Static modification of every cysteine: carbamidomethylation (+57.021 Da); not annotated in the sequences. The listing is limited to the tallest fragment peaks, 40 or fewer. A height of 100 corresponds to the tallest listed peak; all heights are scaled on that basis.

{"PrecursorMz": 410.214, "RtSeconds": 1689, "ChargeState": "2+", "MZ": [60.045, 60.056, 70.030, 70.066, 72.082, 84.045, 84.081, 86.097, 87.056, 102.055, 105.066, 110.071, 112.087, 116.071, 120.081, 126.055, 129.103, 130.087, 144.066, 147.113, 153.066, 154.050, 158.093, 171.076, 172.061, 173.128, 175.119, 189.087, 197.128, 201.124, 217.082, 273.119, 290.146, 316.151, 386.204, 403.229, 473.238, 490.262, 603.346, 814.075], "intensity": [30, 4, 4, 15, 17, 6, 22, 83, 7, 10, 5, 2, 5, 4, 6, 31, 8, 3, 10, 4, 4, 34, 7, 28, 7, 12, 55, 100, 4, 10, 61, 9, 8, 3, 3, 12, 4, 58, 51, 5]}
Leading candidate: SELSLDR - firm
Elemental formula: C33H58N10O14; Calculated mass: 818.4134 Da; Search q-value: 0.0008; Observed mass: 818.413 Da
Annotated peaks:
189.087	a2
86.097	Imm-L/I
217.082	b2
490.262	y4
175.119	y1
603.346	y5
60.045	a1
403.229	y3
173.128	int LS-CO
201.124	int LS
102.055	Imm-E
273.119	y2-NH3
290.146	y2
158.093	y1-NH3
84.045	Imm-E-H2O
112.087	Imm-R-NH3
473.238	y4-NH3
316.151	int SLD
386.204	y3-NH3

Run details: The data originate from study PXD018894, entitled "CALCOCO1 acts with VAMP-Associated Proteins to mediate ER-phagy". The sample material stems from Homo sapiens. Sample details: strain: Flp-In T-REx HEK293; material: cell lysate; genotype: stable expression of EGFP-CALCOCO1; treatment: bait: EGFP-CALCOCO1; extract: GFP immunoprecipitate. enzyme=trypsin. MS/MS on Q Exactive, fragmentation by HCD.